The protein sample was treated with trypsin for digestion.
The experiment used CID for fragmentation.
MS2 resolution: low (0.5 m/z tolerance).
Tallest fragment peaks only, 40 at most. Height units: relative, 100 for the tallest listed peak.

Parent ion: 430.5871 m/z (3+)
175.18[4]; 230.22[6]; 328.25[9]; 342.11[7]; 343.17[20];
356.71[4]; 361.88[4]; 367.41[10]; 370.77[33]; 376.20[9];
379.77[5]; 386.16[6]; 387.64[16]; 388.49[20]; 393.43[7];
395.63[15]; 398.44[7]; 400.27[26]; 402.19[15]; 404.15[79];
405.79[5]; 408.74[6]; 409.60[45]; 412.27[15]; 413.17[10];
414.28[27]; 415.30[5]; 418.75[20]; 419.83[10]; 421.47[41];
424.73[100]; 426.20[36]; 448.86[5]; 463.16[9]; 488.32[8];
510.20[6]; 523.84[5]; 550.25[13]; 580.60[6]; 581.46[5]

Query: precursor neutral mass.
The neutral mass is 1288.739 Da, from (m/z − 1.00728) × 3.

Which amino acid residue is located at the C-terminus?
Lysine (K).

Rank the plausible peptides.
1) [+229.1629]-IPDQGSSK[+229.1629] (98%)

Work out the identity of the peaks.
342.11: b4++ | 343.17: b1 | 370.77: b5++ | 376.20: y1 | 412.27: a2 | 414.28: b6++ | 424.73: prec-H2O+++ | 426.20: y6++ | 463.16: y2 | 550.25: y3

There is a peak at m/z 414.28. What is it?
You are looking at b6++ at m/z 414.28, which corresponds to the first 6 residues (IPDQGS), charge 2+.

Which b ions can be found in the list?
b1, b4, b5 and b6.

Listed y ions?
y1, y2, y3 and y6.

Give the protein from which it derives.
Small proline-rich protein 3 (Sprr3, O09116), residues 202 to 209.